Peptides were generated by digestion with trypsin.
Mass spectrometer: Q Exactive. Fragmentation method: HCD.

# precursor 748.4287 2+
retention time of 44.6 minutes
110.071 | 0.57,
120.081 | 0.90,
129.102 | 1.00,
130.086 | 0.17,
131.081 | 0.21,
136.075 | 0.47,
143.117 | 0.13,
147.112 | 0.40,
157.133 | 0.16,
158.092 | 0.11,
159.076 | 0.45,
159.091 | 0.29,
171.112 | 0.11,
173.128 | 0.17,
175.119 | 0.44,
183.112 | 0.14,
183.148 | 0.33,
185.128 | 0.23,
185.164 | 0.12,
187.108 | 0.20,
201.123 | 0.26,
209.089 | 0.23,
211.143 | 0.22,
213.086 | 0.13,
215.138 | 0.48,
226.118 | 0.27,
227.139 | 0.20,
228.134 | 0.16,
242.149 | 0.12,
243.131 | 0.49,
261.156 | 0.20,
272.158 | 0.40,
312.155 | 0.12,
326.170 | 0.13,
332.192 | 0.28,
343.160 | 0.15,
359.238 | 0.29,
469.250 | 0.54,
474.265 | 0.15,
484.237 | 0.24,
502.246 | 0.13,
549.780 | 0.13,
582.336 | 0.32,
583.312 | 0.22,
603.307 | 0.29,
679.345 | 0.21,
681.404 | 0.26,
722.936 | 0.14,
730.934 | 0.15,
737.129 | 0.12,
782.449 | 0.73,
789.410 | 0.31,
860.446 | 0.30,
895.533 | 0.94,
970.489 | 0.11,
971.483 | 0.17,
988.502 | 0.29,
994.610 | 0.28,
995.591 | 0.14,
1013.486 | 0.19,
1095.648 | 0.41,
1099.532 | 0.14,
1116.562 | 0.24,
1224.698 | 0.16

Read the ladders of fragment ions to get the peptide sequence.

Precursor m/z = 748.4287, charge = 2+, neutral mass = 1494.843 Da.

In the y series, reading runs from the C-terminus and begins at water plus a proton (19.018):
y1 147.112: +128.094 = K
y 261.156: +114.044 = maybe N, or G + G
y 332.192: +71.036 = A
y 469.250: +137.058 = H
y 582.336: +113.086 = L/I
y 681.404: +99.068 = V
y 782.449: +101.045 = T
y 895.533: +113.084 = L/I
y 994.610: +99.077 = V
y 1095.648: +101.038 = T
y 1224.698: +129.050 = E
Last y ion to MH+: 271.15 = a gap, not read here

With a proton (1.007) as the starting point, the b ladder from the N-terminus reads:
b2 159.076: +158.069 = tentatively A + S, or G + T, order unknown
b3 272.158: +113.082 = L/I
b5 502.246: +230.088 = tentatively E + T, order unknown

Combined: {158.069}LETVLTVLHA{114.044}K. These steps give only the mass of each gap. Mass does not tell L from I, so L stands for either.

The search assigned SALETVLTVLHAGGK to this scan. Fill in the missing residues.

The gap of 158.069 is SA, calculated 158.069.
The gap of 114.044 is GG, calculated 114.043.
Total: 1494.841 Da calculated, 1494.843 Da from the precursor.

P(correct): 99%
Peak labels: 110.071 (imm(H)) | 129.102 (y1-H2O) | 130.086 (y1-NH3) | 131.081 (a2) | 147.112 (y1) | 159.076 (b2) | 187.108 (y2-NH3) | 261.156 (y3) | 272.158 (b3) | 332.192 (y4) | 469.250 (y5) | 484.237 (b5-H2O) | 502.246 (b5) | 582.336 (y6) | 583.312 (b6-H2O) | 681.404 (y7) | 782.449 (y8) | 895.533 (y9) | 994.610 (y10) | 1095.648 (y11) | 1224.698 (y12)